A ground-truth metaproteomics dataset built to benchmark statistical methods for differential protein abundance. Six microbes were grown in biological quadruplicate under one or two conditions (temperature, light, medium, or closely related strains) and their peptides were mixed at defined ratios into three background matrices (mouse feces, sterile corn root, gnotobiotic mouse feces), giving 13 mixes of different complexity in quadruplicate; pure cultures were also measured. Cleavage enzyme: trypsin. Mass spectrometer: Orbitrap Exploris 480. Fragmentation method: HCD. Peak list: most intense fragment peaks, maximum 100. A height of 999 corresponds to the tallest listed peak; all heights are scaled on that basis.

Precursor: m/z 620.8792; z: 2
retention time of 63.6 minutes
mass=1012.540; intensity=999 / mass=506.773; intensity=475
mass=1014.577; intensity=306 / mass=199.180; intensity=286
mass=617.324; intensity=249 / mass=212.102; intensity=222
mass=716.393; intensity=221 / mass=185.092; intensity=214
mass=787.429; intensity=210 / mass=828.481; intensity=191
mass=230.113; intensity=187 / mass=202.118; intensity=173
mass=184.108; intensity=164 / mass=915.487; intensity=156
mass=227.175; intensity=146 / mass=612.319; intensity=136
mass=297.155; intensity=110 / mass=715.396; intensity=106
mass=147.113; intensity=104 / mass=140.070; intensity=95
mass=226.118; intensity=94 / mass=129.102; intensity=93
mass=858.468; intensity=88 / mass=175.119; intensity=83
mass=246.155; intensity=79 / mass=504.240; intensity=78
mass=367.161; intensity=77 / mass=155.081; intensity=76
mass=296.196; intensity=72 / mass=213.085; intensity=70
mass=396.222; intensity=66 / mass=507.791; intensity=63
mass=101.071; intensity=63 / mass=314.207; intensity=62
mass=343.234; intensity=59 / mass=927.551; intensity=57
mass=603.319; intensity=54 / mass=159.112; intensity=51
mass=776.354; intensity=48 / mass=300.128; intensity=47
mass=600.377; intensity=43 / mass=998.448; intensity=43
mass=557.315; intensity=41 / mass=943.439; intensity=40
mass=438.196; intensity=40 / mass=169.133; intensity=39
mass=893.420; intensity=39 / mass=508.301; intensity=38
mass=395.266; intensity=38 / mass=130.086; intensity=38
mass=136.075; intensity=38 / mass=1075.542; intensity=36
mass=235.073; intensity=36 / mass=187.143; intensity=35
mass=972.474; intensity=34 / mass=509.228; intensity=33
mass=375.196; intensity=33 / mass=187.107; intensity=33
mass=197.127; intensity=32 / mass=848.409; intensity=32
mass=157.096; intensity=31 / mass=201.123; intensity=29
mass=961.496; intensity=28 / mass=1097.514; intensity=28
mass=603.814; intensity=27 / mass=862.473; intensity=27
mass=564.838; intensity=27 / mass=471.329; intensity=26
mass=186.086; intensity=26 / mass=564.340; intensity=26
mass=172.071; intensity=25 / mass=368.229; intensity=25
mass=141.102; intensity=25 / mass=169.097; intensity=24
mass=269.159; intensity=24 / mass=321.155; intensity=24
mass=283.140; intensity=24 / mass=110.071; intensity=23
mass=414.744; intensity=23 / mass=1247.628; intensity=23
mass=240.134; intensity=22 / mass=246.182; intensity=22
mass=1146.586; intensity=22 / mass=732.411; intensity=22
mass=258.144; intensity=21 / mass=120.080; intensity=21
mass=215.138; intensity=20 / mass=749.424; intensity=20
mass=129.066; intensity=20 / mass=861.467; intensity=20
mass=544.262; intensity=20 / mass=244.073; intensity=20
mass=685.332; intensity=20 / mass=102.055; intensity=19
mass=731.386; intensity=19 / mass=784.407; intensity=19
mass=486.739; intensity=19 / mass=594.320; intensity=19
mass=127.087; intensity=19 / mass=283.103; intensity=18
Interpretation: LLSVIDEKPVK
Confidence in the match: 99%
Modified residues: none; Molecular formula: C57H101N13O17; Calculated mass: 1239.7438 Da; Precursor mass error: +0.0 ppm; Intensity explained: 23%; Bonds covered: 10 of 10; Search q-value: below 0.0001; Neutral mass: 1239.744 Da; Order taken from the database: none
Annotation: imm E = 102.06; y1-H2O = 129.10; y1-NH3 = 130.09; y1 = 147.11; a2 = 199.18; b2 = 227.18; y2 = 246.18; b3-H2O = 296.20; b3 = 314.21; y3 = 343.23; b4-H2O = 395.27; y7++ = 414.74; y4 = 471.33; y9++ = 507.79; y10++ = 564.34; y10++ isotope = 564.84; y5 = 600.38; y6 = 715.40; y7 = 828.48; y8 = 927.55; y9 = 1014.58
Likely co-fragmented peptide: QTPGAAVLEEAR (2+, m/z 621.33): y1 = 175.12; b2 = 230.11; y2 = 246.16; y3 = 375.20; y4 = 504.24; y5 = 617.32; y6 = 716.39; y7 = 787.43; y8 = 858.47; y9 = 915.49; y10 = 1012.54